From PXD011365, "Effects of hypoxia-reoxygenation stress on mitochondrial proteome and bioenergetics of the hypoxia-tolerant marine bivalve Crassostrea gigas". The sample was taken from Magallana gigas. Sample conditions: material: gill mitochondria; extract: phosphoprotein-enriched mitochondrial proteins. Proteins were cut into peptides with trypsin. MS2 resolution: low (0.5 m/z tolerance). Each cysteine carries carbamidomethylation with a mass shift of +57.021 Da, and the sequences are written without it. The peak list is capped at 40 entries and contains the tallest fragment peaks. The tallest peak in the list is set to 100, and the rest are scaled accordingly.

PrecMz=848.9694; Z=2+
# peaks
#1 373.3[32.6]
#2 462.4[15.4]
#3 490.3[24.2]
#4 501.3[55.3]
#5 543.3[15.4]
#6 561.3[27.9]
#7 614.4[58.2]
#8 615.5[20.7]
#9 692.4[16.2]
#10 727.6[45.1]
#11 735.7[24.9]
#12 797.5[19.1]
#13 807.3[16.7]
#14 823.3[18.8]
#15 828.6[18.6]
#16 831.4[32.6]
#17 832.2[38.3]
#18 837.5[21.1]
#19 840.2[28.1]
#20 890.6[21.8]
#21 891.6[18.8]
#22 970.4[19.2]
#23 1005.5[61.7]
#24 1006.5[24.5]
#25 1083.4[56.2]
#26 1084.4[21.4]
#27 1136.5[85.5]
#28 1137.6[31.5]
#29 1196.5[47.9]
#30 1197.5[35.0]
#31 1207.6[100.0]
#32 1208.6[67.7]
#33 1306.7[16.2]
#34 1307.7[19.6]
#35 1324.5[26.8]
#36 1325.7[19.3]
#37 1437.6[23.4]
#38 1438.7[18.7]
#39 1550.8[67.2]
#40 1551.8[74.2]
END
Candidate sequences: {"SGVFVAMDYLIQLIK": "99%"}
Modifications: none | Elemental formula: C80H129N17O21S | Precursor mass error: -1.6 ppm | Intensity explained: 85% | Cleavages seen: 11 of 14 | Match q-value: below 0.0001 | Observed mass: 1695.924 Da
Annotation: 1207.6 is y10, 1136.5 is y9, 1551.8 is b14 iso1, 1208.6 is y10 iso1, 1550.8 is b14, 1005.5 is y8, 614.4 is y5, 1083.4 is b10, 501.3 is y4, 1196.5 is b11, 727.6 is y6 or y12 2+, 1197.5 is b11 iso1, 373.3 is y3, 1137.6 is y9 iso1, 840.2 is precursor-H2O 2+, 561.3 is b6, 1324.5 is b12, 1006.5 is y8 iso1, 490.3 is b5, 1437.6 is b13, 890.6 is y7, 1084.4 is b10 iso1, 615.5 is y5 iso1, 1307.7 is b12-NH3, 1325.7 is b12 iso1, 970.4 is b9, 1438.7 is b13 iso1, 807.3 is b8, 692.4 is b7, 1306.7 is y11, 543.3 is b6-H2O